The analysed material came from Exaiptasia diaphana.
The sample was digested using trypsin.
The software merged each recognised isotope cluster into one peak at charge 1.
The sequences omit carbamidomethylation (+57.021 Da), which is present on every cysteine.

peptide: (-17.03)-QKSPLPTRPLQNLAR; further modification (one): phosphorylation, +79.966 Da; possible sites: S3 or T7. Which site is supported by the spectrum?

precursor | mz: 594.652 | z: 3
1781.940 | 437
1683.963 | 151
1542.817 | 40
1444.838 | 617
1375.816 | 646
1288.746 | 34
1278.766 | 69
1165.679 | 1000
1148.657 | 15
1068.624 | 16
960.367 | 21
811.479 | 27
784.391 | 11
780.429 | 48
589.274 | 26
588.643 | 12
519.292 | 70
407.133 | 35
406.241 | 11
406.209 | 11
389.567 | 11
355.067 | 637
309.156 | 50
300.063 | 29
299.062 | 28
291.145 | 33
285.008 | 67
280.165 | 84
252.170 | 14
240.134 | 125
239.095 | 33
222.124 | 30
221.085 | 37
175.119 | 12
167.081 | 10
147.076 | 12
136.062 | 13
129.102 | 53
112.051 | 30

It is S3, and not T7, that fits y10 at 1165.679, y11 at 1278.766 and y12 at 1375.816. The peptide is (-17.03)-QKS(+79.97)PLPTRPLQNLAR, with the modification on S3.

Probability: 0.99
Peak assignments: 175.119 y1; 811.479 y7; 406.241 y7^2+; 1068.624 y9; 1165.679 y10; 1278.766 y11; 1375.816 y12; 1542.817 y13; 240.134 b2; 407.133 b3; 1148.657 y10-NH3; 1444.838 y13-H3PO4; 222.124 b2-H2O; 309.156 b3-H3PO4; 406.209 b4-H3PO4; 519.292 b5-H3PO4; 588.643 prec-H2O^3+; 1781.940 prec